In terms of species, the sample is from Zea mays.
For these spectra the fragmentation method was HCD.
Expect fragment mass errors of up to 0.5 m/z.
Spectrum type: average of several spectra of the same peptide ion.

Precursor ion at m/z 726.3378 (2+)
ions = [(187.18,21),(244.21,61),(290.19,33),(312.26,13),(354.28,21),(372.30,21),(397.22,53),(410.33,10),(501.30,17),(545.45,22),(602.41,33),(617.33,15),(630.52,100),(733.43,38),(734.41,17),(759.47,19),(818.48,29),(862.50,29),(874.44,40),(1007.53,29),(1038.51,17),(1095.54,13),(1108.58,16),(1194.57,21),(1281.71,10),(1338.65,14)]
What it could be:
* LGSSTGSEMTEQPK [very strong, 99%]
Modified residues: none
Peak annotations: 244.21 [y(2) +PK]; 372.30 [y(3) +Q]; 501.30 [y(4) +E]; 602.41 [y(5) +T]; 733.43 [y(6) +M]; 862.50 [y(7) +E]; 1194.57 [y(11)]; 1281.71 [y(12) +S]; 1338.65 [y(13) +G]; 354.28 [y(3)-H2O]; 545.45 [y(10)-H2O++]; 734.41 [y(6) isotope]